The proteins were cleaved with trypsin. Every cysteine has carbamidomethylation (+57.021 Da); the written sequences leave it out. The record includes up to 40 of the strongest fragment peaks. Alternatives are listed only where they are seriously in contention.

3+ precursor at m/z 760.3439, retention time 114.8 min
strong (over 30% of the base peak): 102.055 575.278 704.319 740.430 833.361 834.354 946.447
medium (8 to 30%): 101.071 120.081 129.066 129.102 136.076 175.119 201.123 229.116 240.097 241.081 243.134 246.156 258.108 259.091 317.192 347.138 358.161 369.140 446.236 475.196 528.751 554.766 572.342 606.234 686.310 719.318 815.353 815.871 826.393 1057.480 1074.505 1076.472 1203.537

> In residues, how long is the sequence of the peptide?
Length: 19 residues.

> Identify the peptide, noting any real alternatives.
* M[+15.9949]AQQMLDLEEQLEEEEAAR	0.99

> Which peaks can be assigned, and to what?
101.071 immonium Q | 102.055 immonium E | 175.119 y1 | 201.123 internal LD-CO | 229.116 internal LD | 240.097 internal EQ-H2O | 241.081 internal EE-H2O | 243.134 internal LE | 246.156 y2 | 258.108 internal EQ | 259.091 internal EE | 317.192 y3 | 347.138 b3 | 358.161 internal DLE | 446.236 y4 | 475.196 b4 | 528.751 y9-H2O 2+ | 575.278 y5 | 606.234 b5 | 686.310 y6-H2O | 704.319 y6 | 719.318 b6 | 815.353 y7-H2O | 833.361 y7 | 834.354 b7 | 946.447 y8 | 1057.480 y9-NH3 | 1074.505 y9 | 1076.472 b9 | 1203.537 y10

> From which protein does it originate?
Myosin-11 (Myh11, O08638), residues 948 to 966.

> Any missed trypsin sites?
Missed sites: 0.